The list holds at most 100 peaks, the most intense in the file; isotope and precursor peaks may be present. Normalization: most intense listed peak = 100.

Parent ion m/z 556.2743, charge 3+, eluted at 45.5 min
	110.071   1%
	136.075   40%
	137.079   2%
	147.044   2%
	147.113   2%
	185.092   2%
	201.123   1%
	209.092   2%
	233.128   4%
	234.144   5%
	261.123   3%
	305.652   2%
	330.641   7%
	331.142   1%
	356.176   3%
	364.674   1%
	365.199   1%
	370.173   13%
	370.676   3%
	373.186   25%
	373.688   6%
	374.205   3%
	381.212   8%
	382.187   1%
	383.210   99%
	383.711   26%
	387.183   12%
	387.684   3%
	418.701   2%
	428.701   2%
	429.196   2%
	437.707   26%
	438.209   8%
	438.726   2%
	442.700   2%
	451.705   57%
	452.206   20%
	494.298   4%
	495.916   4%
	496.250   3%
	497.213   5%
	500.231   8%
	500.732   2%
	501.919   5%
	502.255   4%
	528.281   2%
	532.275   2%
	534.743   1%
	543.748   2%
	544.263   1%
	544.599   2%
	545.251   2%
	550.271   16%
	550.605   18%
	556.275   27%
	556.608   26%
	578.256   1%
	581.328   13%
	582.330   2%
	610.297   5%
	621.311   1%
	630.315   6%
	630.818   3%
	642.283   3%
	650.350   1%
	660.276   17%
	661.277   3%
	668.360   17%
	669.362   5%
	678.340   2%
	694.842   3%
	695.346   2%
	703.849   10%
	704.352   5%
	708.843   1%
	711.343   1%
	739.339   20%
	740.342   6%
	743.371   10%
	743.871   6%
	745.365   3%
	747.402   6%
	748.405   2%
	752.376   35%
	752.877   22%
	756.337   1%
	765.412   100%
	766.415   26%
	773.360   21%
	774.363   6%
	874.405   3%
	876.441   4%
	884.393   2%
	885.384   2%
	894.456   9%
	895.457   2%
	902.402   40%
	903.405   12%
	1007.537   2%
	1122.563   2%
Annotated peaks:
147.113: y1
234.144: y2
381.212: y3
494.298: y4
581.328: y5
668.360: y6
765.412: y7
383.210: y7 2+
894.456: y8
1007.537: y9
1122.563: y10
630.315: y11 2+
703.849: y12 2+
752.376: y13 2+
501.919: y13 3+
261.123: b2
545.251: b4
660.276: b5
330.641: b5 2+
773.360: b6
387.183: b6 2+
902.402: b7
451.705: b7 2+
500.231: b8 2+
543.748: b9 2+
650.350: y6-H2O
747.402: y7-H2O
374.205: y7-H2O 2+
876.441: y8-H2O
438.726: y8-H2O 2+
621.311: y11-H2O 2+
694.842: y12-H2O 2+
743.371: y13-H2O 2+
884.393: b7-H2O
442.700: b7-H2O 2+
534.743: b9-H2O 2+
578.256: b10-H2O 2+
233.128: a2
745.365: a6
874.405: a7
550.271: parent-H2O 3+
556.275: parent 3+
185.092: int. PS
201.123: int. SL
382.187: int. PFH
497.213: int. PFHD
532.275: int. PSSLF
610.297: int. PFHDI
739.339: int. PFHDIE
110.071: imm. H
136.075: imm. Y
137.079: imm. Y isotope
331.142: b5 2+ isotope
383.711: y7 2+ isotope
387.684: b6 2+ isotope
452.206: b7 2+ isotope
500.732: b8 2+ isotope
502.255: y13 3+ isotope
550.605: parent-H2O 3+ isotope
556.608: parent 3+ isotope
582.330: y5 isotope
630.818: y11 2+ isotope
661.277: b5 isotope
669.362: y6 isotope
695.346: y12-H2O 2+ isotope
704.352: y12 2+ isotope
740.342: int. PFHDIE isotope
743.871: y13-H2O 2+ isotope
748.405: y7-H2O isotope
752.877: y13 2+ isotope
766.415: y7 isotope
774.363: b6 isotope
895.457: y8 isotope
903.405: b7 isotope
Potential peptides:
1. YPFHDIEPSSLFSK - 99%
Calculated monoisotopic mass: 1665.8039 Da | Share of listed intensity explained: 88% | Backbone bonds with an ion: 13 of 13 | Precursor neutral mass: 1665.801 Da | Stretches of unproven order: none

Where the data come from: Sample details: run type: standard. Ion dissociation was performed by HCD. Source: synthetic peptides.